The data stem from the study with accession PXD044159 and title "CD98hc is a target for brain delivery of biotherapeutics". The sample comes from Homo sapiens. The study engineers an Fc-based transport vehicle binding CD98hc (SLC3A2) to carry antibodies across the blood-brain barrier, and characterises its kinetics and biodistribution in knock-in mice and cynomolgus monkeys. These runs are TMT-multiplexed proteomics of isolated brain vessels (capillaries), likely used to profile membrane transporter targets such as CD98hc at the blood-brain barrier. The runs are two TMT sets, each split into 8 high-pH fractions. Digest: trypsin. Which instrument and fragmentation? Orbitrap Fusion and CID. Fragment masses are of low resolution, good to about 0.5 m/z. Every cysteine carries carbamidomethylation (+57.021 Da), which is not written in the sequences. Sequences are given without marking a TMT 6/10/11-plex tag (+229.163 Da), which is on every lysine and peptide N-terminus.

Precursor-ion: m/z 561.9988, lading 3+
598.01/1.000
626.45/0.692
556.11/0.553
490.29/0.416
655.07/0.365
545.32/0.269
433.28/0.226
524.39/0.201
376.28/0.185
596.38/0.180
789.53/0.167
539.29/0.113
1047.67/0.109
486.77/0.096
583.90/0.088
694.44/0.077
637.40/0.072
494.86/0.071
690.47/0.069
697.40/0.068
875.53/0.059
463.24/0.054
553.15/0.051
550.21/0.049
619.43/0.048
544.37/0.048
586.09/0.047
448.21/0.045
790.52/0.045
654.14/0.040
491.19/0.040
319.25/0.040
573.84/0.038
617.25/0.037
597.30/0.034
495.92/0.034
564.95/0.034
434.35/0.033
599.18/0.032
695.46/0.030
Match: SLFLVGSGGFGGK (99%)
Monoisotopic mass: 1682.9761 Da; Error: -0.9 ppm; Bond coverage: 7 of 12; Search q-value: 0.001; Protein: Peroxisomal multifunctional enzyme type 2 (HSD17B4, P51659); Taxon: Homo sapiens
Assigned peaks:
319.25  y4^2
376.28  y1
433.28  y2
434.35  y2 M+1
448.21  y8^2
486.77  b8-H2O^2
490.29  y3
491.19  y3 M+1
524.39  b9^2
545.32  y10-H2O^2
556.11  parent-H2O^3
598.01  b10^2
626.45  b11^2
637.40  y4
655.07  b12^2
690.47  b4
694.44  y5
695.46  y5 M+1
789.53  b5
790.52  b5 M+1
1047.67  b9